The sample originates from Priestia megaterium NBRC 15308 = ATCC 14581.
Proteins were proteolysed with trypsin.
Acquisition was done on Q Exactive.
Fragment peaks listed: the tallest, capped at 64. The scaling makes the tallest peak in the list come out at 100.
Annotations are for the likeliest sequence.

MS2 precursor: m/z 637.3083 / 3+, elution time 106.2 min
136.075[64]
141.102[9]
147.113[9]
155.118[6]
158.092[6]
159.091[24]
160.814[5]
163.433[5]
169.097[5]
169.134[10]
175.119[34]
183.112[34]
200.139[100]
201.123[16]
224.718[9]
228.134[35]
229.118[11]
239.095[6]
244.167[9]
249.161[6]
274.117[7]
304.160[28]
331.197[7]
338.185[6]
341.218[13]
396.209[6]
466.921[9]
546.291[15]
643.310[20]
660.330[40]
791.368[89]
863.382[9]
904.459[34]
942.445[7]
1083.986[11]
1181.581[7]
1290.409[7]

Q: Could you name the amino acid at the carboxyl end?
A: Arginine (R).

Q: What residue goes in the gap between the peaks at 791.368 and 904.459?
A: For a gap of 113.091, the match is leucine or isoleucine (L/I), with residue mass 113.084.

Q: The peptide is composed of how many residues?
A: Its length is 15 residues.

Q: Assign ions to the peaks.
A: imm(Y) 136.075, y1-NH3 158.092, imm(W) 159.091, y1 175.119, a2 200.139, internal LD-CO 201.123, b2 228.134, internal LD 229.118, internal SW 274.117, y2 304.160, b3 341.218, y4 546.291, y5-NH3 643.310, y5 660.330, y6 791.368, y7 904.459, y9 1181.581

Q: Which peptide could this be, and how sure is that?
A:
1. NILDSWNYLMNLEER 0.99

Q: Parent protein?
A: S1 RNA binding domain protein (BG04_2510, A0A0B6AUT3), residues 60 to 74.